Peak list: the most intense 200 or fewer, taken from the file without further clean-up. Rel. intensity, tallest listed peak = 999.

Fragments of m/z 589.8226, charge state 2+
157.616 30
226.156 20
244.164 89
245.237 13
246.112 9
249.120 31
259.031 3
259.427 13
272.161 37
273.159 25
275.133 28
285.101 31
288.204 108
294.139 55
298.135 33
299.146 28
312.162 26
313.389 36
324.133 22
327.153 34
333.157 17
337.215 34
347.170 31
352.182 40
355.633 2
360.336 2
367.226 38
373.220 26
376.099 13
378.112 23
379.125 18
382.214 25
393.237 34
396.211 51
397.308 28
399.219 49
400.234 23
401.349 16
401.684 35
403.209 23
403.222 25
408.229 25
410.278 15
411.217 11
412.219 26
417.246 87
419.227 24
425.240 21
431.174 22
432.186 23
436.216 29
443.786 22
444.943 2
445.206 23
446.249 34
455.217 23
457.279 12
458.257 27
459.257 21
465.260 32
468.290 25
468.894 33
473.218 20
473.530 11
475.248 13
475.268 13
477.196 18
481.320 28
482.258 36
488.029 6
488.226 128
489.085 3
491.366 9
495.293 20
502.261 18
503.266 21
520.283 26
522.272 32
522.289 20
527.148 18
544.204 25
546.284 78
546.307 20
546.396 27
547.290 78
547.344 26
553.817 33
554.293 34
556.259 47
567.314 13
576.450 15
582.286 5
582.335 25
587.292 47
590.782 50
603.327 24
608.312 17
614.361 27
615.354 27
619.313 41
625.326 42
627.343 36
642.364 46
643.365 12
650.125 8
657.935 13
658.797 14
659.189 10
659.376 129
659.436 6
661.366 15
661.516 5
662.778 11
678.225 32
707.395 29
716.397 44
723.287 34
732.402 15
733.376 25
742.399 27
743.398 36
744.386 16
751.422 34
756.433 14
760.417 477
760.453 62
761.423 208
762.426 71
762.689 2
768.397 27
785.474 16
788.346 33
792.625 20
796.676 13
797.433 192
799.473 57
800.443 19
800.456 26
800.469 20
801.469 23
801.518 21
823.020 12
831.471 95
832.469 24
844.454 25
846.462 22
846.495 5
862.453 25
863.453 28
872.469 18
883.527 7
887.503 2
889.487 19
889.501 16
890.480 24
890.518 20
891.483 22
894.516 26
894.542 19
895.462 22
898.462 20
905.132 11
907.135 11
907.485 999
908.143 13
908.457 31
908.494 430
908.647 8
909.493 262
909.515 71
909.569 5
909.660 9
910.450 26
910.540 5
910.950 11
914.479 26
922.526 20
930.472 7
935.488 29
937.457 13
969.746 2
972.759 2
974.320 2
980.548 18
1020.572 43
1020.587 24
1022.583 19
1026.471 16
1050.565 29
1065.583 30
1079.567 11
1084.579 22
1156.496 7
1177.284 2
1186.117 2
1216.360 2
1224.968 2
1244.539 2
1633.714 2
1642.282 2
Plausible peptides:
- [Carbamidomethyl]-TLFTLEELR, highly likely, 90%
Precursor mass error: -3.1 ppm
Cleavages seen: 7 of 8
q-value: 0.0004
Protein: Unconventional myosin-Id (MYO1D, O94832)
Taxon: Homo sapiens
Ion assignments:
244.164 a2+
272.161 b2+
288.204 y2+
417.246 y3+
419.227 b3+
502.261 b4-H2O+
520.283 b4+
546.284 y4+
615.354 b5-H2O+
659.376 y5+
742.399 y6-H2O+
743.398 y6-NH3+
744.386 b6-H2O+
760.417 y6+
761.423 y6+ M+1
762.426 y6+ M+2
889.487 y7-H2O+
890.480 y7-NH3+
891.483 y7-NH3+ M+1
907.485 y7+
908.494 y7+ M+1
909.493 y7+ M+2
1020.572 y8+

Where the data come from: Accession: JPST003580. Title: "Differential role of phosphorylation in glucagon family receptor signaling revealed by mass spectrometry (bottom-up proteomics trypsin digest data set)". Sample species: Homo sapiens. Recorded for this sample: strain: FreeStyle 293-F; material: cells; treatment: glucagon (1-29); dose: 1 µM; time: 10 min. Cleaved with trypsin.